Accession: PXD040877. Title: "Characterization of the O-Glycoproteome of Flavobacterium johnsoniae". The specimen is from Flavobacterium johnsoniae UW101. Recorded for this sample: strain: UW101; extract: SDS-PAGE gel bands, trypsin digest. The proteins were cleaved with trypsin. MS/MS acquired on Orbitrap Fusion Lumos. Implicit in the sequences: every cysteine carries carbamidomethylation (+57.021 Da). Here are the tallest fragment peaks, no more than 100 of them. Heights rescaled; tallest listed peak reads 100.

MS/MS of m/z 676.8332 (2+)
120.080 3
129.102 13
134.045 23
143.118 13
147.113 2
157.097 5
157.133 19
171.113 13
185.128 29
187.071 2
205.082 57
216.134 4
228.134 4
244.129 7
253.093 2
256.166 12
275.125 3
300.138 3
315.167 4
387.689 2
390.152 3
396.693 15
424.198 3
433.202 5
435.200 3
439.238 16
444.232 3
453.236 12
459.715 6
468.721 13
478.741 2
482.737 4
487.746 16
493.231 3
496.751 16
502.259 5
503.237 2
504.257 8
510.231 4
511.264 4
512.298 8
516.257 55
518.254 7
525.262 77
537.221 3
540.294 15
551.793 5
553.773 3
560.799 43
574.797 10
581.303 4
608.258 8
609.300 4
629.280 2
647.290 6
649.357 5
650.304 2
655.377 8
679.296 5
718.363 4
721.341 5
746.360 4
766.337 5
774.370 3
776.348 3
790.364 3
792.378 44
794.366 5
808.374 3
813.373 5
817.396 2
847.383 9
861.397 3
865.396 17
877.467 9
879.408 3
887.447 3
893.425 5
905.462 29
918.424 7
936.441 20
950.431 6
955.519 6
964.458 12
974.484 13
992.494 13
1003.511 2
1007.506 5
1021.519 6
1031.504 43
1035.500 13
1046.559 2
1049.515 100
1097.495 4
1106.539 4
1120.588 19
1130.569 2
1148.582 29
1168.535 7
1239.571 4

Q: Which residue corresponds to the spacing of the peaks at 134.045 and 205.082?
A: The gap comes to 71.037. The residue that fits is alanine (A), residue mass 71.037.

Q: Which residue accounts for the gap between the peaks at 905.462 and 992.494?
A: The interval measures 87.032 and matches serine (S), residue mass 87.032.

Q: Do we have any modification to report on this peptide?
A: No, none.

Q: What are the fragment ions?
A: [(134.05, "y1 +D"), (205.08, "y2 +A"), (813.37, "y8"), (950.43, "y9 +H"), (1097.50, "y10 +F"), (1168.54, "y11 +A"), (1239.57, "y12 +A"), (185.13, "b2 +IA"), (256.17, "b3 +A"), (540.29, "b5 +FH"), (792.38, "b7 +HD"), (396.69, "b7(2+)"), (905.46, "b8 +L"), (453.24, "b8(2+)"), (992.49, "b9 +S"), (496.75, "b9(2+)"), (1049.52, "b10 +G"), (525.26, "b10(2+)"), (1148.58, "b11 +V"), (574.80, "b11(2+)"), (187.07, "y2-18"), (774.37, "b7-18"), (387.69, "b7-18(2+)"), (887.45, "b8-18"), (444.23, "b8-18(2+)"), (974.48, "b9-18"), (487.75, "b9-18(2+)"), (1031.50, "b10-18"), (516.26, "b10-18(2+)"), (1130.57, "b11-18"), (157.13, "a2"), (512.30, "a5"), (877.47, "a8"), (1021.52, "a10"), (1120.59, "a11"), (129.10, "internal-GV-28"), (143.12, "internal-VA-28"), (157.10, "internal-GV"), (171.11, "internal-VA"), (228.13, "internal-GVA"), (244.13, "internal-SGV"), (253.09, "internal-HD"), (275.13, "internal-HH"), (315.17, "internal-SGVA"), (390.15, "internal-HHD"), (493.23, "internal-AFHH"), (503.24, "internal-HHDL"), (537.22, "internal-FHHD"), (120.08, "imm. F")]

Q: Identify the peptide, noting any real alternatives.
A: IAAFHHDLSGVAD (99%)

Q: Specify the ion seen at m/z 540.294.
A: Assignment for m/z 540.294: b5, i.e. the first 5 residues (IAAFH), charge 1+.

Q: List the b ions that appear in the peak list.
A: b2, b3, b5, b7, b8, b9, b10 and b11.